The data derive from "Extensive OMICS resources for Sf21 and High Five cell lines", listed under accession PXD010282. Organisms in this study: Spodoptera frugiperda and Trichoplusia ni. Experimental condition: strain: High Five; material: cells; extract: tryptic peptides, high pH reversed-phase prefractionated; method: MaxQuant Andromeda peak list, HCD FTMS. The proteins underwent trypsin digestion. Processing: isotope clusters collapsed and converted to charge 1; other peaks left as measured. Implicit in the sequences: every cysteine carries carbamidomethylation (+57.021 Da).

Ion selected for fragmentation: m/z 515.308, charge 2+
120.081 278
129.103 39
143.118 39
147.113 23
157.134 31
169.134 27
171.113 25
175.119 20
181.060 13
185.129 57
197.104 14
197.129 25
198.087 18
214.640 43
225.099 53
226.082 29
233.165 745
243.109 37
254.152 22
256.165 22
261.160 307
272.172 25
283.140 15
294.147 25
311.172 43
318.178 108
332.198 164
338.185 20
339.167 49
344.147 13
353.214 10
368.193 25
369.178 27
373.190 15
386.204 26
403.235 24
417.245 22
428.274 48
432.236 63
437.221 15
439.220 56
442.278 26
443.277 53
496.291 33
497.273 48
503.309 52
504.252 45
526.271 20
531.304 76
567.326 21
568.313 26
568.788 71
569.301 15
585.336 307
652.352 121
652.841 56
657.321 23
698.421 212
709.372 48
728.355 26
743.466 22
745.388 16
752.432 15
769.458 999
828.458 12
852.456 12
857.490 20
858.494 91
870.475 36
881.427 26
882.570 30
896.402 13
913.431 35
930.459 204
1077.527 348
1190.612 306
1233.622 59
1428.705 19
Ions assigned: 147.113: y1, 318.178: y3, 417.245: y4, 585.336: y6, 698.421: y7, 261.160: b2, 332.198: b3, 769.458: b8, 129.103: y1-H2O, 497.273: y5-NH3, 568.313: y6-NH3, 752.432: y8-NH3, 233.165: a2, 157.134: internal-IA-CO, 169.134: internal-PV-CO, 185.129: internal-IA, 197.129: internal-PV, 254.152: internal-PVG, 256.165: internal-ALA, 368.193: internal-PVGN, 120.081: immonium F
Top hit: FIALAPVGNK
Probability correct: 99%
Modified residues: none; Share of listed intensity explained: 56%; Bonds covered: 7 of 9